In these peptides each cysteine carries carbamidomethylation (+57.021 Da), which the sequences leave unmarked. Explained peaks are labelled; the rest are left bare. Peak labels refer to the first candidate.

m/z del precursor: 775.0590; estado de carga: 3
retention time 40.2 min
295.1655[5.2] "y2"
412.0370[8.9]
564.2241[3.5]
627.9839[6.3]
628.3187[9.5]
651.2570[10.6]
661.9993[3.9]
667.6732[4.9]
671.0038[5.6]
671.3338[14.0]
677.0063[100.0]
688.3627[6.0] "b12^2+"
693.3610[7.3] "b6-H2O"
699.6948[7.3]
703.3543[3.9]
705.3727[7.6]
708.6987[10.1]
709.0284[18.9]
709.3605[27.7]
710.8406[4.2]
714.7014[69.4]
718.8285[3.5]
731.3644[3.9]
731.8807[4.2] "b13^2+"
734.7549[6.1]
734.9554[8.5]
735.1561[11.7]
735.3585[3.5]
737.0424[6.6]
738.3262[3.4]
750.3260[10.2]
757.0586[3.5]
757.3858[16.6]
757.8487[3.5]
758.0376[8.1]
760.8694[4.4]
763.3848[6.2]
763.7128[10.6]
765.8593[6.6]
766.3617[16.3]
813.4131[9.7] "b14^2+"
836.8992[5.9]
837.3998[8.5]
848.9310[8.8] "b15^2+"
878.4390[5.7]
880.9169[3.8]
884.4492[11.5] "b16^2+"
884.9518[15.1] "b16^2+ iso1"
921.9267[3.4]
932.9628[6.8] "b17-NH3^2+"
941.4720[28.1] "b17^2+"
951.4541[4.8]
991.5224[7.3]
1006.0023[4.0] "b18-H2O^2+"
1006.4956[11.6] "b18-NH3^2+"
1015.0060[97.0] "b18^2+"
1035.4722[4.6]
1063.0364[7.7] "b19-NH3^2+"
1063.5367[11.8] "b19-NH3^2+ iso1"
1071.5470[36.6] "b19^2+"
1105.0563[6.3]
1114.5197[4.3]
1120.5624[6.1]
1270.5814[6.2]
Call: QDKEPLKPNPDLSYAANFLY
Match confidence: likely, 65%
Runners-up: QDKEPIKPNPDLSYAANFLY (long shot, 20%)
Leucine and isoleucine cannot be told apart here.
Neutral mass: 2322.155 Da

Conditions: This one is from Staphylococcus aureus. Live cells labelled with biotinylated probes (2 µM) or DMSO, lysed in RIPA, streptavidin enrichment, on-bead trypsin digestion, C18 cleanup; nanoLC C18 60 min gradient, Orbitrap Exploris 480 DDA Top20; Proteome Discoverer 2.5. Sample details: strain: USA300 JE2; material: cells; medium: tryptic soy agar with 100 mM MgCl2; time: 24 h growth; extract: streptavidin enrichment of probe-labelled proteins. Proteolysis: trypsin. Peptides were fragmented with CID.